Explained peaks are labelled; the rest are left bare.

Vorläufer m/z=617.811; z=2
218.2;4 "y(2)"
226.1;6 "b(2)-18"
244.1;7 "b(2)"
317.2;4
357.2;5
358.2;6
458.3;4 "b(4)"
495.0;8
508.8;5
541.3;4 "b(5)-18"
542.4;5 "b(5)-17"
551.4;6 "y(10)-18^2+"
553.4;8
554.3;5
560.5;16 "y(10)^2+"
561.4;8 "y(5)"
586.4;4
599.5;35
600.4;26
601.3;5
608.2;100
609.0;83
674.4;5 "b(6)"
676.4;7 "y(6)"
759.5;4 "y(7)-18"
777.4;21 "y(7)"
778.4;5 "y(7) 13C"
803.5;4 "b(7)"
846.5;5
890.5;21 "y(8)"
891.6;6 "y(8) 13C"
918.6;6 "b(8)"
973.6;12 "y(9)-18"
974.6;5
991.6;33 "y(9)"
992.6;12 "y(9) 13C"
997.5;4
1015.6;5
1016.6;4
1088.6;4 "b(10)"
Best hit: DKTLTDEDVAK
Reliability: very strong, 99%
Mods: none
Theoretical neutral mass: 1233.6089 Da
Share of listed intensity explained: 39%
From protein: Phenylalanine--tRNA ligase beta subunit (pheT, Q189P6)
Position in protein: 767-777
Species: Clostridioides difficile
Order not shown by the fragments: none

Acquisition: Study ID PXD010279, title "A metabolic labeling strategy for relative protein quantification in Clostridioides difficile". Sample organism: Clostridioides difficile 630. Recorded for this sample: strain: 630Δerm; material: cells; extract: cytosolic protein fraction; medium: brain heart infusion (BHI) complex medium; time: late exponential phase; internal standard: 15N-labelled cells grown on 15N-CDCM. Digestion was done with trypsin. Fragment spectra were generated by CID and measured on LTQ Orbitrap Velos. Fragment tolerance: 0.5 m/z.